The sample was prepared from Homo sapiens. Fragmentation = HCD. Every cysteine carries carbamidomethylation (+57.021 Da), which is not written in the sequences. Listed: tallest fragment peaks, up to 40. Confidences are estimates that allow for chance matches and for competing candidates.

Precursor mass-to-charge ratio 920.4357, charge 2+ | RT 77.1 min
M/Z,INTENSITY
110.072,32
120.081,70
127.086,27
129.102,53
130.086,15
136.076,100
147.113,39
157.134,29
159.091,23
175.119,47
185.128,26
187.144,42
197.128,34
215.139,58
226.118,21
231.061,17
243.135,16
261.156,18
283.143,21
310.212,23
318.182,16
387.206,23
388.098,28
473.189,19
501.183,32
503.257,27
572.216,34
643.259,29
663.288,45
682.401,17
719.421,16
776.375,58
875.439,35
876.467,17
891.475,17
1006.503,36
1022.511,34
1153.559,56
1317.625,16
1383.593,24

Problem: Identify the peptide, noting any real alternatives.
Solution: ITLEDDMFVLCNQNK, 0.99

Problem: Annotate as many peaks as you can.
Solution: 120.081 -> immonium F, 129.102 -> y1-H2O, 130.086 -> y1-NH3, 147.113 -> y1, 187.144 -> a2, 197.128 -> b2-H2O, 215.139 -> b2, 231.061 -> DD internal, 243.135 -> LE internal, 261.156 -> y2, 310.212 -> b3-H2O, 473.189 -> LEDD internal, 503.257 -> y4, 663.288 -> y5, 776.375 -> y6, 875.439 -> y7, 1022.511 -> y8, 1153.559 -> y9, 1383.593 -> y11